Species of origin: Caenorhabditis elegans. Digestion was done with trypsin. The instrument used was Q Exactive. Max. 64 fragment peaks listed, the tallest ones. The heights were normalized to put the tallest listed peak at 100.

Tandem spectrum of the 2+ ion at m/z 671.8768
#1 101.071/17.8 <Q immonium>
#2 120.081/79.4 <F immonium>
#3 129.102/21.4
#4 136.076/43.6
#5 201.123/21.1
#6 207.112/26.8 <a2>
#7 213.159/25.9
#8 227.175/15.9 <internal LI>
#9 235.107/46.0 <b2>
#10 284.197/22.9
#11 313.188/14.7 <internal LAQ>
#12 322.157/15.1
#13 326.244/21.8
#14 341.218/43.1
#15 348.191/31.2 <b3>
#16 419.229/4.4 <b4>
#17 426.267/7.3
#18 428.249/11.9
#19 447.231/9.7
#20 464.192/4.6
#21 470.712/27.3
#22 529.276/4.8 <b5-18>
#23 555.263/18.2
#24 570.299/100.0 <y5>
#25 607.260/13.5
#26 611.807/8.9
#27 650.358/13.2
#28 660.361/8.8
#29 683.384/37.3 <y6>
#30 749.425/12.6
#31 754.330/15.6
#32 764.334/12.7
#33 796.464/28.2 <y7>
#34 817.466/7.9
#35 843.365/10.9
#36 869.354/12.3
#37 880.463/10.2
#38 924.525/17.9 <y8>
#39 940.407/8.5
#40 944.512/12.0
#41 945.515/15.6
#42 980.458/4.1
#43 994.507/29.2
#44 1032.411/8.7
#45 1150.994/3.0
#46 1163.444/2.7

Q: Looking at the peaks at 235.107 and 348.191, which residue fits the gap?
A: Spacing 113.084 -> leucine or isoleucine (L/I), residue mass 113.084.

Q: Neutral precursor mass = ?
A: Computed: 1341.739 Da. Method: (m/z − 1.00728) × 2.

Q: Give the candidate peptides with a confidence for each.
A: SFLAQLIPNPSR
How sure: 0.99